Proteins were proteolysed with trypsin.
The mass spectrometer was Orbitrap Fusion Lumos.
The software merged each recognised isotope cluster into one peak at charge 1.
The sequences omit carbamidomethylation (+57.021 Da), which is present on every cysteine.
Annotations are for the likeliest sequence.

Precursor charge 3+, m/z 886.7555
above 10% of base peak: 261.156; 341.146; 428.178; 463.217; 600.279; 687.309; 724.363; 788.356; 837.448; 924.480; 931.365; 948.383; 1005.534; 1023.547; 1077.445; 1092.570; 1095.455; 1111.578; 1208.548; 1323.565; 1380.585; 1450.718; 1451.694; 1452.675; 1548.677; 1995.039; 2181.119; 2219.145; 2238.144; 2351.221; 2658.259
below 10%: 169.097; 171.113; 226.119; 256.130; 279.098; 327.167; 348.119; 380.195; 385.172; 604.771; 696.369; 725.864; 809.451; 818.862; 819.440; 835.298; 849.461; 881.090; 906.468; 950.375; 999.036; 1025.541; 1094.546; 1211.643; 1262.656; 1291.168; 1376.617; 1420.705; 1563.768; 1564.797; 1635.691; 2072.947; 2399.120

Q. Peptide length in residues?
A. 25 amino acid residues.

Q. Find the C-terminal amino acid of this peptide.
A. Lysine [K].

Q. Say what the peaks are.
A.
* 261.156 = y2
* 463.217 = y4
* 600.279 = y5
* 687.309 = y6
* 788.356 = y7
* 948.383 = y8
* 1095.455 = y9
* 1208.548 = y10
* 604.771 = y10++
* 1323.565 = y11
* 1380.585 = y12
* 1548.677 = y14
* 171.113 = b2
* 724.363 = b7
* 837.448 = b8
* 924.480 = b9
* 1023.547 = b10
* 1450.718 = b15
* 725.864 = b15++
* 931.365 = y8-NH3
* 1077.445 = y9-H2O
* 327.167 = b4-H2O
* 819.440 = b8-H2O
* 906.468 = b9-H2O
* 1005.534 = b10-H2O
* 1092.570 = b11-H2O
* 696.369 = a7
* 809.451 = a8
* 2658.259 = prec
* 169.097 = internal-PA
* 226.119 = internal-PAG
* 256.130 = internal-SPA
* 341.146 = internal-PAGD
* 380.195 = internal-IEH

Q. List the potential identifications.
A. LGSSIEHISVSPAGDLFCTSHSDNK (99%)

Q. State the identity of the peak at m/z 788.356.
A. mz=788.356; ion=y7; description=the last 7 residues (TSHSDNK), charge 1+

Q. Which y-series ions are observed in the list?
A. y2, y4, y5, y6, y7, y8, y9, y10, y11, y12 and y14.